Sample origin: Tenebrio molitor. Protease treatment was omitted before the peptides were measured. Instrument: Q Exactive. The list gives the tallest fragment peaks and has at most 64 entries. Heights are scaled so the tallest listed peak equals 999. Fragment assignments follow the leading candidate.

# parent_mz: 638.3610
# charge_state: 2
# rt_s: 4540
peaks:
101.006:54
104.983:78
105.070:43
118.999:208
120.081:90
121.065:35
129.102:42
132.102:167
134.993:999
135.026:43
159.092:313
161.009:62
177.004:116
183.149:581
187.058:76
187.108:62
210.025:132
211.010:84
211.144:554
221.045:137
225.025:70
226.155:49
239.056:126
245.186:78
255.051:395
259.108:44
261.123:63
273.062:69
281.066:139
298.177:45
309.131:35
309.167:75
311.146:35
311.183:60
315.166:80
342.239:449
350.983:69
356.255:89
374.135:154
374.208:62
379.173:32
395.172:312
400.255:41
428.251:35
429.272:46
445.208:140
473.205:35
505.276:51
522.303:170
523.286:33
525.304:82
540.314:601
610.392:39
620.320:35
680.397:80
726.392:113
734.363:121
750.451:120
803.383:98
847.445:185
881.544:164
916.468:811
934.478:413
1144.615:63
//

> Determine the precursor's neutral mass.
It comes to 1274.707 Da, via (m/z − 1.00728) × 2.

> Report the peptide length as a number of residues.
Residues: 11.

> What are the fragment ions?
[(132.102, "y1+"), (159.092, "immonium W"), (245.186, "y2+"), (298.177, "int. ISP"), (315.166, "int. NIS"), (342.239, "y3+"), (395.172, "b3+"), (429.272, "y4+"), (540.314, "int. PKNIS"), (620.320, "b5+"), (734.363, "b6+"), (847.445, "b7+"), (881.544, "y8+"), (916.468, "b8-H2O+"), (934.478, "b8+"), (1144.615, "b10+")]

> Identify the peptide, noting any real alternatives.
[-17.0265]-QPWPKNISPIL
Confidence: almost certain, 99%